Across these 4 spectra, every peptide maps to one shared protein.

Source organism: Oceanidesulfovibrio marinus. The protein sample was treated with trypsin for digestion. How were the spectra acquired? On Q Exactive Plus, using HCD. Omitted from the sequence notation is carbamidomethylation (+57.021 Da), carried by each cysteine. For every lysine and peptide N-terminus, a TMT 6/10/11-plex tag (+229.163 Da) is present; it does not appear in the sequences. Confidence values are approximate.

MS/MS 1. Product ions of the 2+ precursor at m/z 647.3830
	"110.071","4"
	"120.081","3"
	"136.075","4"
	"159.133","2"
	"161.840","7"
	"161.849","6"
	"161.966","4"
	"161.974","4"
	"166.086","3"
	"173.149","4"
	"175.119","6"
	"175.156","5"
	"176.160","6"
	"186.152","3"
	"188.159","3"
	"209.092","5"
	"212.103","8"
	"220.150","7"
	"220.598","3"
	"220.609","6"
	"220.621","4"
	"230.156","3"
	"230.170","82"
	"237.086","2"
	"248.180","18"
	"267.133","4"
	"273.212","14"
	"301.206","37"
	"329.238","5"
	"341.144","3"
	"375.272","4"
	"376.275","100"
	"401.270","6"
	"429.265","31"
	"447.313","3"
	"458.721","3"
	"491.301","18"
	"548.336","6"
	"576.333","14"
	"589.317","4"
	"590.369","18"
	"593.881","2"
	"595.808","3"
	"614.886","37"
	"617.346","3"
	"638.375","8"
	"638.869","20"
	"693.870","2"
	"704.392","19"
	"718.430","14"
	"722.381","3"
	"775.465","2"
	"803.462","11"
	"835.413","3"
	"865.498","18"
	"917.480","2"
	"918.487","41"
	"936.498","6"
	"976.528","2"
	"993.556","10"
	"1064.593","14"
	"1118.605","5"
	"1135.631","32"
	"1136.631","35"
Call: AQFQVDK
Est. probability: 0.99
What each peak is:
120.081: Imm-F
230.170: intact tag
273.212: a1+
301.206: b1+
376.275: y1+
401.270: a2+
429.265: b2+
491.301: y2+
548.336: a3+
576.333: b3+
590.369: y3+
638.375: parent-H2O++
638.869: parent-NH3++
704.392: b4+
718.430: y4+
775.465: a5+
803.462: b5+
865.498: y5+
918.487: b6+
976.528: y6-NH3+
993.556: y6+

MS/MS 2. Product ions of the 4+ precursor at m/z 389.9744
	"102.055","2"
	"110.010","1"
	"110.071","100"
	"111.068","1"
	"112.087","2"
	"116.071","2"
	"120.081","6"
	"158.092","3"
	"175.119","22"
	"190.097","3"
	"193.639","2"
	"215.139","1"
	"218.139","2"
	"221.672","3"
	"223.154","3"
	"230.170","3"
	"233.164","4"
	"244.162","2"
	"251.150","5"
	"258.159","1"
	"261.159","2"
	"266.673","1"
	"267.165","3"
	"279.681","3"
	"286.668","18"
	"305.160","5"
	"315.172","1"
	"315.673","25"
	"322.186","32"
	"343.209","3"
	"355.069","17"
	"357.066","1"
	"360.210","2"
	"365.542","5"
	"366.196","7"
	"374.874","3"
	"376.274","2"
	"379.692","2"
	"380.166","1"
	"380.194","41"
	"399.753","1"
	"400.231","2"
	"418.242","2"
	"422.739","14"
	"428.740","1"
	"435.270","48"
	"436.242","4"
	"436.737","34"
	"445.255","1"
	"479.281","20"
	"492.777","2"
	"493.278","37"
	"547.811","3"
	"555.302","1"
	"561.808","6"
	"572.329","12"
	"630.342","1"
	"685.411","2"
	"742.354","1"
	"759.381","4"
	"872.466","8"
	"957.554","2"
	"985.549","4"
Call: REDELLHLFR
Est. probability: 0.99
What each peak is:
102.055: Imm-E
110.071: Imm-H
112.087: Imm-R-NH3
120.081: Imm-F
158.092: y1-NH3+
175.119: y1+
193.639: b1++
218.139: y3++
223.154: LH-CO internal
230.170: intact tag
233.164: LF-CO internal
251.150: LH internal
258.159: b2++
261.159: LF internal
286.668: y4++
305.160: y2-NH3+
315.673: b3++
322.186: y2+
343.209: y5++
374.874: b7+++
380.194: b4++
399.753: y6++
418.242: y3-NH3+
435.270: y3+
436.737: b5++
493.278: b6++
555.302: y4-NH3+
561.808: b7++
572.329: y4+
630.342: b3+
685.411: y5+
742.354: b4-NH3+
759.381: b4+
872.466: b5+
957.554: a6+
985.549: b6+

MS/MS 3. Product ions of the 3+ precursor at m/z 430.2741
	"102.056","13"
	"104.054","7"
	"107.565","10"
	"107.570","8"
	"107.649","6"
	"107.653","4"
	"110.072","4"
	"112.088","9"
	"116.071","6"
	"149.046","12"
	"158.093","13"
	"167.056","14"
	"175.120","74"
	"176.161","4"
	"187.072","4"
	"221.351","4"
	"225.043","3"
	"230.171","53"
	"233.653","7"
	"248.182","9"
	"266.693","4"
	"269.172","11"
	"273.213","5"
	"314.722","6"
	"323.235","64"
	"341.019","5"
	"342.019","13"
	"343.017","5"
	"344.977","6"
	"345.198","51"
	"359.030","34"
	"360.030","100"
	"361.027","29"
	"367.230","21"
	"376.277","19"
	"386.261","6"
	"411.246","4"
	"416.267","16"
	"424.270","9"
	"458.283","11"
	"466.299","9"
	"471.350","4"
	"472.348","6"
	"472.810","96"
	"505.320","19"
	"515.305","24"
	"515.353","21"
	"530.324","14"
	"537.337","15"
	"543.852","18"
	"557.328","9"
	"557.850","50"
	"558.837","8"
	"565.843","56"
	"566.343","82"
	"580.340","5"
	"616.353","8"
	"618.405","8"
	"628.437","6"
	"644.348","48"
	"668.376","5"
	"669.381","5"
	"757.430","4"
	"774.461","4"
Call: DLGELKR
Est. probability: 0.90
What each peak is:
102.056: Imm-E
112.088: Imm-R-NH3
158.093: y1-NH3+
175.120: y1+
187.072: GE internal
230.171: intact tag
266.693: y2++
314.722: y3-NH3++
323.235: y3++
345.198: b1+
416.267: y5++
424.270: parent-H2O+++
458.283: b2+
471.350: LK internal
472.810: y6++
515.305: b3+
515.353: y2-NH3+
557.850: b6++
616.353: a4+
628.437: y3-NH3+
644.348: b4+
757.430: b5+

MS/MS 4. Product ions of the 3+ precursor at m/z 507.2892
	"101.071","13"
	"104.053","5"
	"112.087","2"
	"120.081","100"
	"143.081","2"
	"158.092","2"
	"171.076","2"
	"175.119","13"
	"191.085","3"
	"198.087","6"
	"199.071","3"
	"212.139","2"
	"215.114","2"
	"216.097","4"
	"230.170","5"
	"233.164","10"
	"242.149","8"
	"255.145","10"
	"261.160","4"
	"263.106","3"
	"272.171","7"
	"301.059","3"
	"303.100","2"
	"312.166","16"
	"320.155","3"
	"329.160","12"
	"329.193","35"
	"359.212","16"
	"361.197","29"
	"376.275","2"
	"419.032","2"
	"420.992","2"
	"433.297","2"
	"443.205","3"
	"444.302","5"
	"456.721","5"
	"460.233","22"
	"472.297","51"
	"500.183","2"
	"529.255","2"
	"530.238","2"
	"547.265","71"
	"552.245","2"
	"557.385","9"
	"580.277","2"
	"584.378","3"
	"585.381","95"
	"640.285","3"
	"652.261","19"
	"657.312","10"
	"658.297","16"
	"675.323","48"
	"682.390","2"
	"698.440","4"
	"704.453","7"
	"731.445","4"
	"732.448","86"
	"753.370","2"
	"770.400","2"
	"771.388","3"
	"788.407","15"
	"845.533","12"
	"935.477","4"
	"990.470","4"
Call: ELIFLQSMGPR
Est. probability: 0.99
What each peak is:
101.071: Imm-Q
104.053: Imm-M
112.087: Imm-R-NH3
120.081: Imm-F
158.092: y1-NH3+
175.119: y1+
198.087: QS-H2O internal
216.097: QS internal
230.170: intact tag
233.164: IF-CO internal
242.149: LQ internal
255.145: y2-NH3+
261.160: IF internal
272.171: y2+
312.166: y3-NH3+
329.160: y6-H2O++
329.193: y3+
359.212: b1+
443.205: y4-NH3+
444.302: a2+
460.233: y4+
472.297: b2+
529.255: y5-H2O+
530.238: y5-NH3+
547.265: y5+
557.385: a3+
585.381: b3+
657.312: y6-H2O+
658.297: y6-NH3+
675.323: y6+
704.453: a4+
732.448: b4+
770.400: y7-H2O+
771.388: y7-NH3+
788.407: y7+
845.533: b5+
935.477: y8+

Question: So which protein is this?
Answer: Phenylacetate--CoA ligase (DQK91_10110, A0A6P1ZHX6).

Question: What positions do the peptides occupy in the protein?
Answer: AQFQVDK (51-57), ELIFLQSMGPR (74-84), DLGELKR (92-98), REDELLHLFR (381-390).

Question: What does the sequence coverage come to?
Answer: Residues covered: 35; residues in the protein: 421; coverage: 8%.